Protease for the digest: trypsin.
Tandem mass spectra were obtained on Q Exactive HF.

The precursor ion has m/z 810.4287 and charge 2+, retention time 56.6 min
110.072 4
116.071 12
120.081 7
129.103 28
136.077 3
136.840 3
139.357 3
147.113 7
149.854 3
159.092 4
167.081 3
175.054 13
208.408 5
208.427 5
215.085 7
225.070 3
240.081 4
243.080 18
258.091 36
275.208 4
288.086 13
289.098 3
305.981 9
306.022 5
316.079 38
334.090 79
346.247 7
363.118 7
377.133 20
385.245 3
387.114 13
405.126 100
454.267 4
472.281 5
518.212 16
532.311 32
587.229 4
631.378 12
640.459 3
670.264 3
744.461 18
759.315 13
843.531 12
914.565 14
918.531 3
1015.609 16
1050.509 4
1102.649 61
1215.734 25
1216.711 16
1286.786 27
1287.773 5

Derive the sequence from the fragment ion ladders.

Precursor m/z 810.4287, charge 2+, neutral mass 1618.843 Da.

y ladder, starting at 19.018 for water plus a proton, read from the C-terminus:
y1 147.113: +128.095 = K
y2 275.208: +128.095 = K
y3 346.247: +71.039 = A
y? 532.311: +186.064 = a mass that would fit W, or A + D, or E + G
y? 631.378: +99.067 = V
y? 744.461: +113.083 = L/I
y? 843.531: +99.070 = V
y? 914.565: +71.034 = A
y? 1015.609: +101.044 = T
y? 1102.649: +87.040 = S
y? 1215.734: +113.085 = L/I
Whole peptide (MH+) minus the last y ion: 404.12 = residues left unassigned

b ions: N-terminus first, starting mass one proton (1.007):
b? 334.090: +333.083 = residues left unassigned
b? 405.126: +71.036 = A
b? 518.212: +113.086 = L/I

These steps get as far as {333.083}ALSTAVLV{186.064}AKK, leaving the gaps open. Any L could be I.

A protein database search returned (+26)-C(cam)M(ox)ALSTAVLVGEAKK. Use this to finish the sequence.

The gap of 333.083 is (+26)-C(cam)M(ox), calculated 333.082.
The gap of 186.064 is GE, calculated 186.064.
Its calculated mass is 1618.842 Da, and the precursor gives 1618.843.

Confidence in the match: 90%
Annotation:
| m/z | ion |
|---|---|
| 405.126 | b3 |
| 334.090 | b2 |
| 1102.649 | y11 |
| 316.079 | b2-H2O |
| 532.311 | y5 |
| 129.103 | y1-H2O |
| 1215.734 | y12 |
| 377.133 | a3 |
| 744.461 | y7 |
| 518.212 | b4 |
| 1015.609 | y10 |
| 914.565 | y9 |
| 759.315 | b7-H2O |
| 387.114 | b3-H2O |
| 631.378 | y6 |
| 843.531 | y8 |
| 147.113 | y1 |
| 346.247 | y3 |
| 275.208 | y2 |
| 587.229 | b5-H2O |
| 385.245 | internal TAVL |